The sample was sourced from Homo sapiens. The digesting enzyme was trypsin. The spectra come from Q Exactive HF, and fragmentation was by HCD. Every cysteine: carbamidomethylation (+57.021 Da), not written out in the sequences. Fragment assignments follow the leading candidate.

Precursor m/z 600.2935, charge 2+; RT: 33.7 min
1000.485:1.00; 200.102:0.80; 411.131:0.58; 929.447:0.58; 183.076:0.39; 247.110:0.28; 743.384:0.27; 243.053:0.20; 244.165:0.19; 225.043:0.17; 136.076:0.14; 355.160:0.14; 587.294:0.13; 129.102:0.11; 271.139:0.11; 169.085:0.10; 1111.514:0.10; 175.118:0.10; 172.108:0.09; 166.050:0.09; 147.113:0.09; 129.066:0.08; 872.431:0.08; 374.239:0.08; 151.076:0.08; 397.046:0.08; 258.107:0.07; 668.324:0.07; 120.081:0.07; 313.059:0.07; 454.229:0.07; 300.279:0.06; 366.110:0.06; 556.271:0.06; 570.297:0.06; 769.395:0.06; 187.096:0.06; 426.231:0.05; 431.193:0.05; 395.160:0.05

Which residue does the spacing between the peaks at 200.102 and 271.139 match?
The distance between the peaks is 71.037, which fits the residue mass of alanine (A), 71.037.

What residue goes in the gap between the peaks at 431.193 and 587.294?
The interval measures 156.101 and matches arginine (R), residue mass 156.101.

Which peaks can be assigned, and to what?
y2 +PM = 247.110, y4 +PS = 431.193, y5 +R = 587.294, y7 +GV = 743.384, y8 +E = 872.431, y9 +G = 929.447, y10 +A = 1000.485, b2 +AQ = 200.102, b3 +A = 271.139, b8 = 769.395, y11-NH3 = 1111.514, b2-NH3 = 183.076, a2 = 172.108, internal AG = 129.066, internal AGE = 258.107

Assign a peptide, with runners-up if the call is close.
AQAGEGVRPSPM (0.99)

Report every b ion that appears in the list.
b2, b3 and b8.

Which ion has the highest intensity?
You are looking at y10 at m/z 1000.485, which corresponds to the last 10 residues (AGEGVRPSPM), charge 1+.

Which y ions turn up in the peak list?
y2, y4, y5, y7, y8, y9 and y10.